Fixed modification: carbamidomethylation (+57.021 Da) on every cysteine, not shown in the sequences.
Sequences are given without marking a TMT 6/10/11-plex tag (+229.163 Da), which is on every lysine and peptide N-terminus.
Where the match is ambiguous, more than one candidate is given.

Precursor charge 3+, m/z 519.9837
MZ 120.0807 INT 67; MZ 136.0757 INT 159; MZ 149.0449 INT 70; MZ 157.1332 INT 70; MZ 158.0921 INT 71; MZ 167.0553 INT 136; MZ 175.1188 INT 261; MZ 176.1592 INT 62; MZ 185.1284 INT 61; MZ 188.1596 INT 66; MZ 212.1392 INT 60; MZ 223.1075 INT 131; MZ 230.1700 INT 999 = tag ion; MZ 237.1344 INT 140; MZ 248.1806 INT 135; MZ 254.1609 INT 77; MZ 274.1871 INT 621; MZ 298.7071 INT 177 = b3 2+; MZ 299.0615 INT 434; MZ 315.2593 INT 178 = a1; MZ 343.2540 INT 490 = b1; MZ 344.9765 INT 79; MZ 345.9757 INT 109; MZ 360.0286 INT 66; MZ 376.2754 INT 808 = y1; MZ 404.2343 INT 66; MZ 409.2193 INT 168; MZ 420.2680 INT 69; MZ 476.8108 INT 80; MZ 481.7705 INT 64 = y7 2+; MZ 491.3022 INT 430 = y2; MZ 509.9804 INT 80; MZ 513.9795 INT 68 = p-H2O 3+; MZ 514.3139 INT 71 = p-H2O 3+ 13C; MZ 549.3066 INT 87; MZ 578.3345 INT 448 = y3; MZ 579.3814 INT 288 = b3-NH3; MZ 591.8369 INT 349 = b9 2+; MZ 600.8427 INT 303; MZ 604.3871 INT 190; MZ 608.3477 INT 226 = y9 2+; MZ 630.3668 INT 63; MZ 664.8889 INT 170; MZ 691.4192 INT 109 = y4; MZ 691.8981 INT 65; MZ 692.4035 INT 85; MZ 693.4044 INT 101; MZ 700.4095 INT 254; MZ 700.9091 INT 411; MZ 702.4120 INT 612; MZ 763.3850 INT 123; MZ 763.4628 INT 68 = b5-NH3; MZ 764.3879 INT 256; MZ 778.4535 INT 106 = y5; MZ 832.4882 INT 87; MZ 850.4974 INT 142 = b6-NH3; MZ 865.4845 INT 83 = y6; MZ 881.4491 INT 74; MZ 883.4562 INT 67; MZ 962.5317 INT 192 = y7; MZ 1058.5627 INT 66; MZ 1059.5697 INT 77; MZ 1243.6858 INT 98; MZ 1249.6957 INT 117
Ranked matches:
* LPRPSSLSDK (0.99)
Modified residues: only the fixed ones | Calculated monoisotopic mass: 1556.9292 Da | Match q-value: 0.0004 | Organism: Homo sapiens | Neutral mass: 1556.929 Da

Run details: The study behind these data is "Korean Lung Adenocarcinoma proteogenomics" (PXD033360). Organism of origin: Homo sapiens. Sample details: material: lung tissue; clinical group: never-smoker lung adenocarcinoma without EGFR or ALK alteration; extract: tryptic peptides, high-pH reversed-phase fraction, global proteome; fraction: 16. The digestion used trypsin. Fragmentation was carried out by HCD, with Q Exactive as the instrument.